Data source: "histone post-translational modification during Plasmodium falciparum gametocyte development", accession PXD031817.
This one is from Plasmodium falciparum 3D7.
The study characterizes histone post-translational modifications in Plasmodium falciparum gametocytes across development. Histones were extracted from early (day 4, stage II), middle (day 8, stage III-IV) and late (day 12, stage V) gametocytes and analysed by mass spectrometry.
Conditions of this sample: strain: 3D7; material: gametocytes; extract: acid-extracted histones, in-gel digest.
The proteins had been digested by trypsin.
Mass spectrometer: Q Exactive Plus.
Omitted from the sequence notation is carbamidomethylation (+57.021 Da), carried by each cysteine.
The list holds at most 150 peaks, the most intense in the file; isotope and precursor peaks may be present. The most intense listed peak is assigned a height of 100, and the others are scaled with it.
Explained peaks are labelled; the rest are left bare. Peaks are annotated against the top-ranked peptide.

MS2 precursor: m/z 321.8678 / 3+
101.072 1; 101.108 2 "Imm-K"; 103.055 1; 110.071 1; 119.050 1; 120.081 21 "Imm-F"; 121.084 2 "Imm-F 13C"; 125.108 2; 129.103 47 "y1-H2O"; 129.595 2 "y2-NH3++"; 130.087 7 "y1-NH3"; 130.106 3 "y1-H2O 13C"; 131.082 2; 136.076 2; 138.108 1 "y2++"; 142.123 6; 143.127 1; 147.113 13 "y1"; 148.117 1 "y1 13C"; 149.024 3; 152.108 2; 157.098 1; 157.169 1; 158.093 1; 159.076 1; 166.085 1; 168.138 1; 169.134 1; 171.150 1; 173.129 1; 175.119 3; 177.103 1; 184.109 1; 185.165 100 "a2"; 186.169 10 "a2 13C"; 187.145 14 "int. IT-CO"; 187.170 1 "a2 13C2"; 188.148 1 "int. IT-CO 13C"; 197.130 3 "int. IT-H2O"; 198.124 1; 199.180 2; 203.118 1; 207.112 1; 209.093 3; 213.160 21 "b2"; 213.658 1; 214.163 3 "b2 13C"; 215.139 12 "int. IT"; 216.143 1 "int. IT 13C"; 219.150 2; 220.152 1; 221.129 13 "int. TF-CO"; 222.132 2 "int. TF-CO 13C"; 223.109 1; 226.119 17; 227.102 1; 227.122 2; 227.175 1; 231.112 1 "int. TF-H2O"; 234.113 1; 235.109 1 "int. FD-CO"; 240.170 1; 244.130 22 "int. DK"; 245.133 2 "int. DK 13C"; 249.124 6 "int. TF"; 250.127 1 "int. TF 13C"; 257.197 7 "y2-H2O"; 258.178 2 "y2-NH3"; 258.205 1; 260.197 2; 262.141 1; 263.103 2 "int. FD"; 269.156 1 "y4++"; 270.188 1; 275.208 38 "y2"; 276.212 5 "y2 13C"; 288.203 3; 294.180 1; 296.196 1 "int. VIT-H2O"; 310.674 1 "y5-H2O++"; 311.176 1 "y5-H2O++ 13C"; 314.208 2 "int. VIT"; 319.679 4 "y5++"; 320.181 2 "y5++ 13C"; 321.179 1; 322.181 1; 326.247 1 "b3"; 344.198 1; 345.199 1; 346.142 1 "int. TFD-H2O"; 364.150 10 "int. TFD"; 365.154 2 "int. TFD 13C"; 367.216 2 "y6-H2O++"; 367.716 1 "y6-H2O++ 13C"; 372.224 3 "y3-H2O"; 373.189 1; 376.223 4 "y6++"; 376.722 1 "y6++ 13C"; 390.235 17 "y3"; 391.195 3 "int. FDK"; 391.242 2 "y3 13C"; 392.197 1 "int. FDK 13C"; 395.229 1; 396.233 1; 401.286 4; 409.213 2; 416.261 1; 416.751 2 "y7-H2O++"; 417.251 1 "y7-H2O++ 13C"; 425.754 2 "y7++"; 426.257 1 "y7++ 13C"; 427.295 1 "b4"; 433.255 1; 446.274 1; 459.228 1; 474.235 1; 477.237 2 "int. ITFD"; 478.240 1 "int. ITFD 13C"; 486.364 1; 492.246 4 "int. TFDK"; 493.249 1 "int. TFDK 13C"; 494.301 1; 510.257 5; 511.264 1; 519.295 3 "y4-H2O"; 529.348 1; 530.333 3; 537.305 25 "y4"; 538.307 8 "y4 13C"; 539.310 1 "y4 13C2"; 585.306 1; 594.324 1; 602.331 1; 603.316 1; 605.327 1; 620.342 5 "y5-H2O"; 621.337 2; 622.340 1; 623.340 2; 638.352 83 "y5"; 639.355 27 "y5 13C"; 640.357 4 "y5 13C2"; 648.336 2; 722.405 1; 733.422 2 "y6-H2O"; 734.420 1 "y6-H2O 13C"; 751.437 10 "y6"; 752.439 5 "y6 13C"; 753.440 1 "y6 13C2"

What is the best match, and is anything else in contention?
IVITFDKK - 99%